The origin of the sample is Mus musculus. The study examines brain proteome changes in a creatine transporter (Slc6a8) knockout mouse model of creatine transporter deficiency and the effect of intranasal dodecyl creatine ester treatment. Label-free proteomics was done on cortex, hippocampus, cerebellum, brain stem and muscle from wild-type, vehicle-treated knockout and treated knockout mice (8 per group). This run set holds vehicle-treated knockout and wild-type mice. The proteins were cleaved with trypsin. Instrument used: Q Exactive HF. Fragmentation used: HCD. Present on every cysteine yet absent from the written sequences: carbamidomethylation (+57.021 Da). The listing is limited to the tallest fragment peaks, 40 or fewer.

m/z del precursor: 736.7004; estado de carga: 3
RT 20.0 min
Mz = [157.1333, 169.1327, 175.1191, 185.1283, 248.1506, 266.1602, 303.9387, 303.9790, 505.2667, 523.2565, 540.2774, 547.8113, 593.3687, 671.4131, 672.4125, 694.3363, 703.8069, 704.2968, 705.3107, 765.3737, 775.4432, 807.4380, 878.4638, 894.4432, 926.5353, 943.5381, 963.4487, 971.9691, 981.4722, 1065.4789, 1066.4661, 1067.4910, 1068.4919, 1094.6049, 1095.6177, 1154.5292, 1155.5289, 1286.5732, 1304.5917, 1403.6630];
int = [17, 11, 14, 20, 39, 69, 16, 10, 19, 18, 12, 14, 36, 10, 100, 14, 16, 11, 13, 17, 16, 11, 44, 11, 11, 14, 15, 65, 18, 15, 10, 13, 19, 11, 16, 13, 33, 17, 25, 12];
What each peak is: 505.27: y4; 878.46: y7 +PYL; 1304.59: y10 +ECH; 1403.66: y11 +V; 971.97: y16++; 266.16: b2 +HK; 1286.57: y10-H2O; 963.45: y16-NH3++; 248.15: b2-H2O; 540.28: internal PVTNQ
Sequences that fit:
  HKPVTNQVECHPYLTQEK - very likely
Share of listed intensity explained: 37%; Residues the ladder does not order: H1-K2, P3-Q7, E9-H11, P12-L14, T15-K18
Likely co-fragmented peptide: ALMSSSQATASSSNK/2 at m/z 735.35, with 185.13: b2; 694.34: y7; 765.37: y8; 1067.49: y11; 1154.53: y12